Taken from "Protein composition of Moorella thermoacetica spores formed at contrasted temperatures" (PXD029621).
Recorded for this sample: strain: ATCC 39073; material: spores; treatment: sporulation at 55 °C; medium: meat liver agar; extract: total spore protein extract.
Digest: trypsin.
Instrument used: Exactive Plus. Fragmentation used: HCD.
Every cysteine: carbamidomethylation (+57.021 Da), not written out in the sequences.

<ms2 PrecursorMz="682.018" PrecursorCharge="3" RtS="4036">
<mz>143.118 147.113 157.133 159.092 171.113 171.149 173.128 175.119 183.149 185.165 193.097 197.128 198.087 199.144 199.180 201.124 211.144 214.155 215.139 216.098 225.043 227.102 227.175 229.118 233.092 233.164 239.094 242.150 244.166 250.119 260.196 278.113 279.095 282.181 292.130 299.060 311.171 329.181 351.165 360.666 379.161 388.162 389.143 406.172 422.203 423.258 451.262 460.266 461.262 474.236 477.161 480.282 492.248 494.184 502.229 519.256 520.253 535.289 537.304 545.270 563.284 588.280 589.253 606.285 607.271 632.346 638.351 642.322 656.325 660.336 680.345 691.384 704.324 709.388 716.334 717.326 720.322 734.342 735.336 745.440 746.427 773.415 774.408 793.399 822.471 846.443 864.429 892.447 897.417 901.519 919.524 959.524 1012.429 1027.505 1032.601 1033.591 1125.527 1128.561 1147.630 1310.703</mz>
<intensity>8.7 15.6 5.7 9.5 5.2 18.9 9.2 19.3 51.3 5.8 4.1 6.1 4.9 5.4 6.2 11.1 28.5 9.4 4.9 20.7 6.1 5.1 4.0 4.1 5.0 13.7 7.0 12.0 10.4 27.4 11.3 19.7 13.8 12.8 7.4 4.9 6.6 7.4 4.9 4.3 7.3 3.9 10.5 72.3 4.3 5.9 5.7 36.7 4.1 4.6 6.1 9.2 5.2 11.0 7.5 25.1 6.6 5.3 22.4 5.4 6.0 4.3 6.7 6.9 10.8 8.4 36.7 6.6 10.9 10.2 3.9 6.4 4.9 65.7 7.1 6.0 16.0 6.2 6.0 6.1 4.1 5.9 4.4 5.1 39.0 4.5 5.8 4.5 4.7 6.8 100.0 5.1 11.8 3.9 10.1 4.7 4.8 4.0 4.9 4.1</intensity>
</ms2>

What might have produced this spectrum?
1) NYQISQYDLPLATGGYLK - very high

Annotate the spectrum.
919.52: y(9)+ | 406.17: b(3)+ | 709.39: y(7)+ | 183.15: LP-CO internal | 822.47: y(8)+ | 460.27: y(9)++ | 638.35: y(6)+ | 211.14: LP internal | 250.12: a(2)+ | 519.26: b(4)+ | 537.30: y(5)+ | 216.10: SQ internal | 278.11: b(2)+ | 147.11: y(1)+ | 279.10: YD internal | 282.18: PLA internal | 242.15: QI internal | 1012.43: b(8)+ | 260.20: y(2)+ | 201.12: IS internal | 494.18: SQYD internal | 389.14: b(3)-NH3+ | 1032.60: y(10)+ | 214.16: QI-CO internal | 173.13: IS-CO internal | 480.28: y(4)+ | 502.23: b(4)-NH3+ | 329.18: QIS internal | 292.13: YQ internal | 379.16: SQY internal | 716.33: b(6)-H2O+ | 606.29: b(5)+ | 901.52: y(9)-H2O+ | 589.25: b(5)-NH3+ | 311.17: y(6)-NH3++ | 691.38: y(7)-H2O+ | 734.34: b(6)+ | 717.33: b(6)-NH3+ | 423.26: y(3)+ | 451.26: y(9)-H2O++ | 492.25: YQIS internal | 1147.63: y(11)+ | 198.09: SQ-H2O internal | 1125.53: b(9)+ | 897.42: b(7)+ | 588.28: b(5)-H2O+ | 1310.70: y(12)+ | 229.12: DL internal | 388.16: b(3)-H2O+

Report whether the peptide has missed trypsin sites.
There are none.

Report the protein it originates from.
Aspartyl/glutamyl-tRNA(Asn/Gln) amidotransferase subunit B (gatB, Q2RGY5), residues 89 to 106; the same sequence is also encoded elsewhere (other genes: 1).

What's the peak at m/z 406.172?
The m/z 406.172 peak is b(3)+, meaning the first 3 residues (NYQ), charge 1+.